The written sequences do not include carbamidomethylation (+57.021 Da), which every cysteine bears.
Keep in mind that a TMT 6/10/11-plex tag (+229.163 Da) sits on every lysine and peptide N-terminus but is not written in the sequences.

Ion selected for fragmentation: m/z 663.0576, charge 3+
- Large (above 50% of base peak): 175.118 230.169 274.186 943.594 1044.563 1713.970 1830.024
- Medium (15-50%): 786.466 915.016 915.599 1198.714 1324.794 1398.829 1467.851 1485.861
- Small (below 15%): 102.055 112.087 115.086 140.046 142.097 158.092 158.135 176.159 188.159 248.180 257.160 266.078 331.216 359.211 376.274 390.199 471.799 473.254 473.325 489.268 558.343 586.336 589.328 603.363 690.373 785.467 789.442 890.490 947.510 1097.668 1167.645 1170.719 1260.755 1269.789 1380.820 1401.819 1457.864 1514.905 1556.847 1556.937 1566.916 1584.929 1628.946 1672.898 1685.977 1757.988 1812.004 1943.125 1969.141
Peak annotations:
- 175.118: y1 +R
- 274.186: y2 +V
- 589.328: y5 +SVE
- 690.373: y6 +T
- 789.442: y7 +V
- 890.490: y8 +T
- 947.510: y9 +G
- 1044.563: y10 +P
- 1401.819: y11 +K
- 1514.905: y12 +L
- 1628.946: y13 +N
- 359.211: b1 +E
- 473.254: b2 +N
- 586.336: b3 +L
- 943.594: b4 +K
- 1097.668: b6 +PG
- 1198.714: b7 +T
- 1398.829: b9 +VT
- 1485.861: b10 +S
- 1584.929: b11 +V
- 1713.970: b12 +E
- 158.092: y1-NH3
- 257.160: y2-NH3
- 1380.820: b9-H2O
- 1467.851: b10-H2O
- 1566.916: b11-H2O
- 331.216: a1
- 558.343: a3
- 915.599: a4
- 1170.719: a7
- 1457.864: a10
- 1556.937: a11
- 1685.977: a12
- 102.055: imm(E)
- 112.087: imm(R-NH3)
- 230.169: whole tag
Leading candidate: ENLKPGTVTSVEVR, 99%
Modified residues: only the fixed ones; Elemental formula: C81[13C]8H153N21[15N]2O27; Intensity explained: 66%; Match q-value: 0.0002; Protein: S1 motif domain-containing protein (NEMVEDRAFT_v1g244138, A7SBJ3); Protein's organism: Nematostella vectensis; Observed mass: 1986.151 Da

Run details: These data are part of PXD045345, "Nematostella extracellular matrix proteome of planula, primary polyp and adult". Sample from Nematostella vectensis. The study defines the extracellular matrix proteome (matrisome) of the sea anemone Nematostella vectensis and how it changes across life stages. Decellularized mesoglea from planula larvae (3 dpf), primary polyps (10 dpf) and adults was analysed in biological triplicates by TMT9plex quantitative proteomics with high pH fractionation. Recorded for this sample: material: decellularized mesoglea (extracellular matrix). Cleaved with trypsin. The instrument was Q Exactive.